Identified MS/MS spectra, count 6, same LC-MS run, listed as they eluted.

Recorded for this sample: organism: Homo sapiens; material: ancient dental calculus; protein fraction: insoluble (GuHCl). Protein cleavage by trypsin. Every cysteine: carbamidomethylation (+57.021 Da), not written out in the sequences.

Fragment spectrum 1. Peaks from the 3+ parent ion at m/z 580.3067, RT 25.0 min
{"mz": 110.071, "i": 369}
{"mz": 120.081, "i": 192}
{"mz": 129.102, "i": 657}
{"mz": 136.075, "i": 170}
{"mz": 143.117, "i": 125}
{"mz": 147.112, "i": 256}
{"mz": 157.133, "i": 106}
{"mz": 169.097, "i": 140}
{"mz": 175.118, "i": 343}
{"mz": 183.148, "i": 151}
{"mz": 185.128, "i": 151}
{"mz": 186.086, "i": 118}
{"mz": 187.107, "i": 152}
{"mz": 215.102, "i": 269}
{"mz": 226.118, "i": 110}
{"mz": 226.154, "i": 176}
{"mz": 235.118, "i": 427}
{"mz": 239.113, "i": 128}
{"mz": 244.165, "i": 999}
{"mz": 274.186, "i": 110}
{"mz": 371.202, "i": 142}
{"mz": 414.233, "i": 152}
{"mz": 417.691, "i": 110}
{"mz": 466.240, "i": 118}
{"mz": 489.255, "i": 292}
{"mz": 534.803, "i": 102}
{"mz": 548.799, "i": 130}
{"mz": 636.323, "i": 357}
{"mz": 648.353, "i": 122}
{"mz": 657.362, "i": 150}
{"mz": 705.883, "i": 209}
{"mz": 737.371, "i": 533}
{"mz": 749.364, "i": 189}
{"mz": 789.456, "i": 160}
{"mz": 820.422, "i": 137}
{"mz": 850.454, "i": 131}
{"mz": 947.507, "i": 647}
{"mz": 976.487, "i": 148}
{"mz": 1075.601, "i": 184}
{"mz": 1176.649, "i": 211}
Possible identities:
- VDNPHTKPLTFWQR: 99%
Mods: none; Bond coverage: 12 of 13; Stretches of unproven order: W12-Q13
Fragment assignments:
m/z 947.507: y7
m/z 737.371: y5
m/z 235.118: int(PH)
m/z 110.071: Imm-H
m/z 636.323: y4
m/z 175.118: y1
m/z 489.255: y3
m/z 215.102: b2
m/z 1176.649: y9
m/z 705.883: y11²⁺
m/z 120.081: Imm-F
m/z 1075.601: y8
m/z 226.154: int(KP)
m/z 187.107: a2
m/z 657.362: y10²⁺
m/z 820.422: y13²⁺
m/z 850.454: y6
m/z 239.113: int(HT)
m/z 648.353: y10-H2O²⁺

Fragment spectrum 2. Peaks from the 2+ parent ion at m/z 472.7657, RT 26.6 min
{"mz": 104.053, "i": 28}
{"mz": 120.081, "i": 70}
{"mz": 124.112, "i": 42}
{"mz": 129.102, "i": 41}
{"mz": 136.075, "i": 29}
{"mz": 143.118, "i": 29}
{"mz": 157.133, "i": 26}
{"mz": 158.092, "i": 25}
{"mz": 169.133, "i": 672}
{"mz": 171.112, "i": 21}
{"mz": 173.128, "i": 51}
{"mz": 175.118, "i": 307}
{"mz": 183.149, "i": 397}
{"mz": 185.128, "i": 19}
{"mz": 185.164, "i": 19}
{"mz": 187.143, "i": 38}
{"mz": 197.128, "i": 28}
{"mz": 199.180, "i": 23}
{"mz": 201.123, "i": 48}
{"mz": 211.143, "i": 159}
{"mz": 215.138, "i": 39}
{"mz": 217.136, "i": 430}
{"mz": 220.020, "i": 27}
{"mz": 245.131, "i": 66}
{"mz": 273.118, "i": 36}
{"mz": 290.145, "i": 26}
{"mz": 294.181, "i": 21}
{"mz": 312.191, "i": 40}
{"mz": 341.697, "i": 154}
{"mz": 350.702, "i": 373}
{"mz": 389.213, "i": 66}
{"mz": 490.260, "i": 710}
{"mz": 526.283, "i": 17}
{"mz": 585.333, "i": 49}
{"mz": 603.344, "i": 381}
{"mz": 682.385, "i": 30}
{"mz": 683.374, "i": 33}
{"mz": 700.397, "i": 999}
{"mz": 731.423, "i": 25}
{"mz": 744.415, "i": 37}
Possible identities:
- LMPLTVDR: 99%
Mods: none; Bond coverage: 6 of 7; Stretches of unproven order: L1-M2
Fragment assignments:
m/z 700.397: y6
m/z 490.260: y4
m/z 217.136: a2
m/z 183.149: int(PL-CO)
m/z 603.344: y5
m/z 350.702: y6²⁺
m/z 175.118: y1
m/z 211.143: int(PL)
m/z 341.697: y6-H2O²⁺
m/z 245.131: b2
m/z 389.213: y3
m/z 173.128: int(TV-CO)
m/z 585.333: y5-H2O
m/z 201.123: int(TV)
m/z 312.191: int(PLT)
m/z 215.138: int(LT)
m/z 187.143: int(LT-CO)
m/z 273.118: y2-NH3
m/z 683.374: y6-NH3
m/z 682.385: y6-H2O
m/z 197.128: int(LT-H2O)
m/z 104.053: Imm-M
m/z 290.145: y2
m/z 158.092: y1-NH3
m/z 294.181: int(PLT-H2O)
m/z 526.283: int(PLTVD)

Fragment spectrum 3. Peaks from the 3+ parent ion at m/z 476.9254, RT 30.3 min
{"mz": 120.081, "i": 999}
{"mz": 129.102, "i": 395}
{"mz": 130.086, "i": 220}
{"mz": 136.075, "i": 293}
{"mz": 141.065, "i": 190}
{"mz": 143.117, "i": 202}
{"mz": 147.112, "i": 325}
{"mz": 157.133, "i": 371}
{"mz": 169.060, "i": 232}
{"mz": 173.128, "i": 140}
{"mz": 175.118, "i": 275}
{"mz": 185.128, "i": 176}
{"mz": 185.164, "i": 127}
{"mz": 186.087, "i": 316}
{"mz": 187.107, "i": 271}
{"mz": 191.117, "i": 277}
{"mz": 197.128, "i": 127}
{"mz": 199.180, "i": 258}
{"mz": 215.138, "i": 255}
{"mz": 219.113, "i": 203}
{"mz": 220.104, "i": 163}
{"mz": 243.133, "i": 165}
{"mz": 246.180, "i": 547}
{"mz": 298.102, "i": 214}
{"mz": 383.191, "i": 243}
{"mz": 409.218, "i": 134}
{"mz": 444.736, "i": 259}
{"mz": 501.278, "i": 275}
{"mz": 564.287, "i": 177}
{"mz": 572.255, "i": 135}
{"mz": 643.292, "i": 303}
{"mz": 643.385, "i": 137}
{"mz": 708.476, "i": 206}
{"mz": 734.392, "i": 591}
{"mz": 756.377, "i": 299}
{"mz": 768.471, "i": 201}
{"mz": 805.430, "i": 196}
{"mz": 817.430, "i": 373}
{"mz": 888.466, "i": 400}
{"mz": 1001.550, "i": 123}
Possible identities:
- GLEQLQSAWAGLR: 90%
Mods: none; Bond coverage: 3 of 12; Stretches of unproven order: G1-Q4, Q6-L12
Fragment assignments:
m/z 888.466: y8
m/z 501.278: y9²⁺
m/z 175.118: y1
m/z 444.736: y8²⁺
m/z 143.117: a2
m/z 1001.550: y9

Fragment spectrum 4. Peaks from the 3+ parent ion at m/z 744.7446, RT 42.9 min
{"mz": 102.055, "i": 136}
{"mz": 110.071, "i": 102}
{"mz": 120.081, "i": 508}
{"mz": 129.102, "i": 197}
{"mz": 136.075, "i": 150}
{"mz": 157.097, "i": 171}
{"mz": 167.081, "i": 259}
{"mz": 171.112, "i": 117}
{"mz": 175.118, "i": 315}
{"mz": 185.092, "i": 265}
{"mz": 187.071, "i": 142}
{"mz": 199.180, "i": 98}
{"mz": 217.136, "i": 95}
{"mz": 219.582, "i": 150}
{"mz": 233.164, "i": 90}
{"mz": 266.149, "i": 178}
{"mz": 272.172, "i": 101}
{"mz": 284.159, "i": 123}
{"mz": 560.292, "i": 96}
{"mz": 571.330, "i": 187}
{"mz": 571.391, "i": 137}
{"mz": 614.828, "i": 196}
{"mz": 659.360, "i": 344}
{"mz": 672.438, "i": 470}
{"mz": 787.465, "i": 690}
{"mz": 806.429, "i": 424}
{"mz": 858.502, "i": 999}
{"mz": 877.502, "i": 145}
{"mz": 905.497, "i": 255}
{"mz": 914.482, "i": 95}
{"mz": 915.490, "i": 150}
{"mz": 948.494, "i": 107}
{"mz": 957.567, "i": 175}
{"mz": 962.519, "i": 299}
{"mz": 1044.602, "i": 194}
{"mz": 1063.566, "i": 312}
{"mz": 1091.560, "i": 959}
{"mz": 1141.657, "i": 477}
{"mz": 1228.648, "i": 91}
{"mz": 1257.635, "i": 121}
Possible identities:
- RFQQVFVGEPSVADTVAILR: 99%
Mods: none; Bond coverage: 13 of 19; Stretches of unproven order: R1-Q4, V16-L19
Fragment assignments:
m/z 858.502: y8
m/z 1091.560: b9
m/z 787.465: y7
m/z 120.081: Imm-F
m/z 1141.657: y11
m/z 672.438: y6
m/z 806.429: b6
m/z 659.360: b5
m/z 175.118: y1
m/z 1063.566: a9
m/z 962.519: b8
m/z 185.092: int(PS)
m/z 167.081: int(PS-H2O)
m/z 905.497: b7
m/z 129.102: int(VG-CO)
m/z 1044.602: y10
m/z 571.330: y11²⁺
m/z 266.149: int(PSV-H2O)
m/z 957.567: y9
m/z 157.097: int(VG)
m/z 877.502: a7
m/z 187.071: int(GE)
m/z 571.391: y5
m/z 102.055: Imm-E
m/z 284.159: int(PSV)
m/z 1257.635: b11-H2O
m/z 171.112: int(VA)
m/z 560.292: b4

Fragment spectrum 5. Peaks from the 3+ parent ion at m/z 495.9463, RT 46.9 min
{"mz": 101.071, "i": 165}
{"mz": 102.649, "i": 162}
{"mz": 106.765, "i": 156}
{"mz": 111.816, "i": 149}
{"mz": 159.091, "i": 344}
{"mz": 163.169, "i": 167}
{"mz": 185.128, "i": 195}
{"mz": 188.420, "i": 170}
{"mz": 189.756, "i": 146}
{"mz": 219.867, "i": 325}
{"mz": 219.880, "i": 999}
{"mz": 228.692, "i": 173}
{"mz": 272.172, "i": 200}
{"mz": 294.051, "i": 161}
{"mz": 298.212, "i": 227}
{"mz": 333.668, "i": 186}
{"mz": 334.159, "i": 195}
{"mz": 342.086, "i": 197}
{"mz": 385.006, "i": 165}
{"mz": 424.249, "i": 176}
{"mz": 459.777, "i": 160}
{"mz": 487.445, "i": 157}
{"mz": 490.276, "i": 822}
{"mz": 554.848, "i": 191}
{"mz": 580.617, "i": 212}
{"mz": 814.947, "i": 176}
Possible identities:
- LALIDGQWVAFPR: 90%
Mods: none; Bond coverage: 4 of 12; Stretches of unproven order: L1-A2, I4-V9, A10-F11, P12-R13
Fragment assignments:
m/z 490.276: y4
m/z 159.091: Imm-W
m/z 298.212: b3
m/z 272.172: y2
m/z 185.128: b2
m/z 101.071: Imm-Q

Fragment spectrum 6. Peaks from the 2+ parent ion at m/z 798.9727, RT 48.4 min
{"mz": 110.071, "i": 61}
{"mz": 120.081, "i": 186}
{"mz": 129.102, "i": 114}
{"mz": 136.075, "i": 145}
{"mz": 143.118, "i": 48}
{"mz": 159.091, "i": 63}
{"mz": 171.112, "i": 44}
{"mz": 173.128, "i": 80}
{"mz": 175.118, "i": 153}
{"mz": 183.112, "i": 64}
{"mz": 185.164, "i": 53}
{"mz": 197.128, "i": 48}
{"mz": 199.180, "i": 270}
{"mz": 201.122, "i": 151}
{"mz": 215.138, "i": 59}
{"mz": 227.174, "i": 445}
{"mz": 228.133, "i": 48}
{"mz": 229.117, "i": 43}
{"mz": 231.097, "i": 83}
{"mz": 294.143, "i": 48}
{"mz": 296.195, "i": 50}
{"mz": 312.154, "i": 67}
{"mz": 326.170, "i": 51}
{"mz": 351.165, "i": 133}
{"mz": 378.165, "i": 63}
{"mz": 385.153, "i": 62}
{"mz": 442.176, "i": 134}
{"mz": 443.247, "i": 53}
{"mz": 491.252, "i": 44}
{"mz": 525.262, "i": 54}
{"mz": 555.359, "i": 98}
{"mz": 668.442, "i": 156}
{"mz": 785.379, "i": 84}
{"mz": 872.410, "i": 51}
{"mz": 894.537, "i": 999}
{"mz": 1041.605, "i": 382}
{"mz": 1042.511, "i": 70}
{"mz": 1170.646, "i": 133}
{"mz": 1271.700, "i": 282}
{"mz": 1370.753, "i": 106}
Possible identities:
- ILVTEFPELPVLAR: 99%
Mods: none; Bond coverage: 8 of 13; Stretches of unproven order: P7-E8, P10-A13
Fragment assignments:
m/z 894.537: y8
m/z 227.174: b2
m/z 1041.605: y9
m/z 1271.700: y11
m/z 199.180: a2
m/z 120.081: Imm-F
m/z 668.442: y6
m/z 175.118: y1
m/z 201.122: int(VT)
m/z 1170.646: y10
m/z 1370.753: y12
m/z 555.359: y5
m/z 231.097: int(TE)
m/z 173.128: int(VT-CO)
m/z 183.112: int(VT-H2O)
m/z 378.165: int(TEF)
m/z 443.247: int(LVTE)
m/z 197.128: int(PV)